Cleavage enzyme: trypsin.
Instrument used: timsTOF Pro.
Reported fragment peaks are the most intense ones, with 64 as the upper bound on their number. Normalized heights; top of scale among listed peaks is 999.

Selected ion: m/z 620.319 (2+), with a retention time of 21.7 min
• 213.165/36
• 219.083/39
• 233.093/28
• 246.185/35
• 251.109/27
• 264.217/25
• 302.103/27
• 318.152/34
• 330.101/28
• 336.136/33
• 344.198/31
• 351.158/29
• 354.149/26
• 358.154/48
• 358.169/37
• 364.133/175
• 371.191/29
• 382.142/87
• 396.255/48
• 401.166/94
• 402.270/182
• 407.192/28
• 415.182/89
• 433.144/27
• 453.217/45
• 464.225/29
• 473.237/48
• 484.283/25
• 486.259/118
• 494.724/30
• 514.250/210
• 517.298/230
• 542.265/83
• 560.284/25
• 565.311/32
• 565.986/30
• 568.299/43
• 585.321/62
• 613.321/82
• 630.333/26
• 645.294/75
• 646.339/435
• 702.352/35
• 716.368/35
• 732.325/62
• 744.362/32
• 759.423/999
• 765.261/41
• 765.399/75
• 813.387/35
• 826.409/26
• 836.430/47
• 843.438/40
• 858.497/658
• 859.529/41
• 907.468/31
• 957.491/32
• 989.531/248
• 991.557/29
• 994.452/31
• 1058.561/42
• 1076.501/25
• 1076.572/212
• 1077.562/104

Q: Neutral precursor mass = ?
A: 1238.623 Da, i.e. (m/z − 1.00728) × 2.

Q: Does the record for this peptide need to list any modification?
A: No reportable modification.

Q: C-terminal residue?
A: It is lysine (K).

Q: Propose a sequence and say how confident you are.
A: YSMVLEDGVVK (confident)

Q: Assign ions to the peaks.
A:
233.093: b2-H2O
344.198: internal MVL
354.149: a3
364.133: b3-H2O
371.191: internal DGVV
382.142: b3
401.166: internal EDGV
402.270: y4
415.182: internal LEDG
517.298: y5
646.339: y6
759.423: y7
858.497: y8
989.531: y9
994.452: b9
1058.561: y10-H2O
1076.572: y10